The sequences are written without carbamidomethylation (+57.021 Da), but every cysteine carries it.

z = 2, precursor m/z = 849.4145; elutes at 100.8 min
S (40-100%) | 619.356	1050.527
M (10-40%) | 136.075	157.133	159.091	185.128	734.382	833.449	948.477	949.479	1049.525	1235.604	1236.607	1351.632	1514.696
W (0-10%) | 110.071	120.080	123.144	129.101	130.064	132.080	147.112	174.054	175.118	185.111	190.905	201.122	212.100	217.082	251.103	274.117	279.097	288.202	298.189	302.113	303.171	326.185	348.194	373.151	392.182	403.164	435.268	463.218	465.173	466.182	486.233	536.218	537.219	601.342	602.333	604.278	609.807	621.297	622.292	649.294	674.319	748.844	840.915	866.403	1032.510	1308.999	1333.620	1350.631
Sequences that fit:
1) ALYDWTDVDPSFLR, probability 99%
Modified residues: none
Formula: C79H112N18O24
Theoretical neutral mass: 1696.8097 Da
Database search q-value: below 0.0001
Taxon: Toxoplasma gondii
Residues whose order the peaks leave open: A1-L2, P10-S11
Peak annotations:
| m/z | ion |
|---|---|
| 175.118 | y1 |
| 288.202 | y2 |
| 435.268 | y3 |
| 619.356 | y5 |
| 734.382 | y6 |
| 833.449 | y7 |
| 948.477 | y8 |
| 1049.525 | y9 |
| 1235.604 | y10 |
| 1350.631 | y11 |
| 185.128 | b2 |
| 348.194 | b3 |
| 463.218 | b4 |
| 649.294 | b5 |
| 601.342 | y5-H2O |
| 602.333 | y5-NH3 |
| 748.844 | y12-NH3^2 |
| 157.133 | a2 |
| 217.082 | internal TD |
| 251.103 | internal YD-CO |
| 274.117 | internal DW-CO |
| 279.097 | internal YD |
| 302.113 | internal DW |
| 392.182 | internal LYD |
| 403.164 | internal DWT |
| 465.173 | internal YDW |
| 120.080 | F immonium |
| 136.075 | Y immonium |
| 159.091 | W immonium |
| 949.479 | y8 iso1 |
| 1050.527 | y9 iso1 |

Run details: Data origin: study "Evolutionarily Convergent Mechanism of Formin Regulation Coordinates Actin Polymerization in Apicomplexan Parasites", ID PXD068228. Sample origin: Toxoplasma gondii ME49. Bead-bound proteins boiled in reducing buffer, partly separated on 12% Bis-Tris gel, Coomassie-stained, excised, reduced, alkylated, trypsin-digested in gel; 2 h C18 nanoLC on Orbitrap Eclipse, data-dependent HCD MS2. Sample details: strain: ME49; extract: in-gel tryptic digest. Enzymatic digestion was performed using trypsin. Source instrument: Orbitrap Eclipse.